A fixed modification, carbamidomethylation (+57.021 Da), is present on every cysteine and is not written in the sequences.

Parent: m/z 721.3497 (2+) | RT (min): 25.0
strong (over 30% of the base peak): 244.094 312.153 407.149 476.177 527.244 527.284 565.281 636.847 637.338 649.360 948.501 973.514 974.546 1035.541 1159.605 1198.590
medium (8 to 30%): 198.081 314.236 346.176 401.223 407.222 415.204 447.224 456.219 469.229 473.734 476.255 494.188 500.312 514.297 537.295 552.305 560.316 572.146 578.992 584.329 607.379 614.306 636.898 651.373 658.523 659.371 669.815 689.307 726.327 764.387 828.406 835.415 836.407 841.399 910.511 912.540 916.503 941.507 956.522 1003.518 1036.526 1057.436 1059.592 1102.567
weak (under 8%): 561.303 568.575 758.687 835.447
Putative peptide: NEYSLADPELYK
Probability correct: 0.99
Alternative assignments: none close
Modifications: none
Chemical formula: C65H96N14O23
Matched intensity: 28%
Annotation: 552.305 (y4+), 649.360 (y5+), 764.387 (y6+), 835.415 (y7+), 948.501 (y8+), 1035.541 (y9+), 1198.590 (y10+), 244.094 (b2+), 407.149 (b3+), 494.188 (b4+), 476.177 (b4-H2O+)
Likely co-fragmented peptide: AVLGEGASVVLDGQK [z=2] - 447.224 (y4+), 527.284 (b6+), 659.371 (y6+), 1159.605 (y12+)

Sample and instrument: The sample analysed here came from Nicotiana benthamiana. The sample: material: leaf; treatment: TurboID-EYFP-p14 (bait); extract: streptavidin enrichment of biotinylated proteins; dose: 200 µM biotin; time: 40 h post-infiltration plus 6 h biotin; method: timsTOF Pro 2, DDA. Proteolysis: trypsin.